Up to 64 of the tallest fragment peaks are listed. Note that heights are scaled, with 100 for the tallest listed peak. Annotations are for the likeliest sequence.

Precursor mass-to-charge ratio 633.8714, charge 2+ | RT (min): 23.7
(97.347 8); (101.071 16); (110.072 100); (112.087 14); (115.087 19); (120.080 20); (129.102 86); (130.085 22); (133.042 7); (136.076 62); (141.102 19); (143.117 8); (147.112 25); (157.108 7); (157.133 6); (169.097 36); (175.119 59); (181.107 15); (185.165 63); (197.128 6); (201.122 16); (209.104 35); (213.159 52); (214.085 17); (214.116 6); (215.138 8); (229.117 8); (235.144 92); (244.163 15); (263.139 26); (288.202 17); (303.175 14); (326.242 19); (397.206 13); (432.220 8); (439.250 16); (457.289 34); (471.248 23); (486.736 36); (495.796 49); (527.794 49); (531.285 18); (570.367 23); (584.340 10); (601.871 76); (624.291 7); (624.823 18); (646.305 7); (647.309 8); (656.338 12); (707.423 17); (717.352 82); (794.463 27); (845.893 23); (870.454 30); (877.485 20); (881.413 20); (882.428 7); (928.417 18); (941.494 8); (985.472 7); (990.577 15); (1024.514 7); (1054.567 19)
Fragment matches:
147.112,y1+
244.163,y2+
457.289,y4+
570.367,y5+
707.423,y6+
794.463,y7+
941.494,y8+
471.248,y8++
1054.567,y9+
527.794,y9++
584.340,y10++
213.159,b2+
326.242,b3+
129.102,y1-H2O+
130.085,y1-NH3+
439.250,y8-CH4SO++
990.577,y9-CH4SO+
495.796,y9-CH4SO++
185.165,a2+
601.871,prec-CH4SO++
110.072,H immonium
112.087,R-NH3 immonium
Top candidate: VILM[Oxidation]SHLGRPK - 0.99
PTMs: oxidation on M4
Mass error: +0.3 ppm
Explained intensity: 47%
Bonds covered: 9 of 10
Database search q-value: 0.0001
Observed mass: 1265.728 Da

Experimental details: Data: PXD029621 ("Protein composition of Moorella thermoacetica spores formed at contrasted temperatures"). The sample is from Moorella thermoacetica ATCC 39073. The sample: strain: ATCC 39073; material: spores; treatment: sporulation at 55 °C; medium: meat liver agar; extract: total spore protein extract. The proteins underwent trypsin digestion. Acquisition details: instrument Exactive Plus, fragmentation HCD.